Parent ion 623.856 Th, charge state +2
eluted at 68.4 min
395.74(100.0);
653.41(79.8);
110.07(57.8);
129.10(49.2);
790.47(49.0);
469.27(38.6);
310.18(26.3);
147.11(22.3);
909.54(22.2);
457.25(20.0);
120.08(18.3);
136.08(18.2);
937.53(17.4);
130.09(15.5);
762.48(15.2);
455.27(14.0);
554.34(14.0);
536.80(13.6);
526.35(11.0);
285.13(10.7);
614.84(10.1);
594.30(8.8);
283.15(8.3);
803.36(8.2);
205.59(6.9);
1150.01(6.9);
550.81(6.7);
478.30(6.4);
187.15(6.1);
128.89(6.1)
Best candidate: RIANVVHFYK
Match confidence: 0.99
Alternatives: -
Elemental formula: C59H91N17O13
Theoretical neutral mass: 1245.6982 Da
Matched intensity: 89%
Cleavages seen: 6 of 9
Measured neutral mass: 1245.697 Da
Residues the ladder does not order: R1-N4
Peak assignments:
m/z 110.07: Imm-H
m/z 120.08: Imm-F
m/z 129.10: y(1)-H2O
m/z 130.09: y(1)-NH3
m/z 136.08: Imm-Y
m/z 147.11: y(1)
m/z 310.18: y(2)
m/z 395.74: b(7) 2+
m/z 455.27: b(4)
m/z 457.25: y(3)
m/z 469.27: b(8) 2+
m/z 526.35: a(5)
m/z 550.81: b(9) 2+
m/z 554.34: b(5)
m/z 594.30: y(4)
m/z 614.84: precursor-H2O 2+
m/z 653.41: b(6)
m/z 762.48: a(7)
m/z 790.47: b(7)
m/z 909.54: a(8)
m/z 937.53: b(8)

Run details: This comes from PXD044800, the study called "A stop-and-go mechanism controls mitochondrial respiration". The origin of the sample is Saccharomyces cerevisiae. Recorded for this sample: material: mitochondria. Digested with trypsin. Instrument used: Orbitrap Exploris 480.